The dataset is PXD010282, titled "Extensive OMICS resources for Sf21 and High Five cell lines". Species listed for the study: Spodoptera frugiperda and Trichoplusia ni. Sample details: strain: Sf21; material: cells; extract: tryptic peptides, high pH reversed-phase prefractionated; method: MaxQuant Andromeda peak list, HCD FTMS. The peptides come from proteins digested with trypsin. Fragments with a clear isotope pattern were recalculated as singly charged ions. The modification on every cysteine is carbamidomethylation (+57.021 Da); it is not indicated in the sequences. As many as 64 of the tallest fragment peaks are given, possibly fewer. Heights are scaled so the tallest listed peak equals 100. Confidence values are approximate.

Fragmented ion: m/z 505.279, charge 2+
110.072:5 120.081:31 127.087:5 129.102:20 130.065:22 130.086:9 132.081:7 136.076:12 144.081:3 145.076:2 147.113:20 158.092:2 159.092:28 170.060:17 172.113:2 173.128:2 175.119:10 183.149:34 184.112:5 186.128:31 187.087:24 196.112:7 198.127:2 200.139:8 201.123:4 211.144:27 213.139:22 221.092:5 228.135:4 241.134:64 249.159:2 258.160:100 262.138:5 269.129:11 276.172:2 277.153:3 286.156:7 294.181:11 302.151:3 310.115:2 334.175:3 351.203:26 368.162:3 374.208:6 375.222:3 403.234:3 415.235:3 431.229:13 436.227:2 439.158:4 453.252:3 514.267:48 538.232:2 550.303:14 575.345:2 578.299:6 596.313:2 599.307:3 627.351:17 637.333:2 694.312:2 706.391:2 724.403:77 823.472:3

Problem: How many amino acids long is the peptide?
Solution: Residues: 8.

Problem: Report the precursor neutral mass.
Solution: It is 1008.543 Da, since (m/z − 1.00728) × 2 gives that value.

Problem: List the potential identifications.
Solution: WVPLYGFK
Confidence in the match: near certain, 99%
Other contenders: none in contention

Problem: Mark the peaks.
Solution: a2+ at 258.160 | y6+ at 724.403 | y4+ at 514.267 | int(PL-CO) at 183.149 | immonium F at 120.081 | immonium W at 159.092 | int(PL) at 211.144 | y3+ at 351.203 | y1+ at 147.113 | y1-H2O+ at 129.102 | y5+ at 627.351 | int(PLYG) at 431.229 | immonium Y at 136.076 | y2+ at 294.181 | y1-NH3+ at 130.086 | b2+ at 286.156 | int(PLY) at 374.208 | int(PLYGF) at 578.299 | int(YG) at 221.092 | y3-NH3+ at 334.175 | int(YGF) at 368.162 | y7+ at 823.472 | y2-NH3+ at 277.153 | y2-H2O+ at 276.172

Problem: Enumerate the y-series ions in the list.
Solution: y1, y2, y3, y4, y5, y6 and y7.

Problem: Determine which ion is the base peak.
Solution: m/z 258.160 is identified as a2+, representing the first 2 residues (WV), charge 1+, minus CO.

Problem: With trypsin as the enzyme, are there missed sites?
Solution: None present.

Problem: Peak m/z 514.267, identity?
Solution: Ion: y4+. m/z: 514.267. Corresponds to the last 4 residues (YGFK), charge 1+.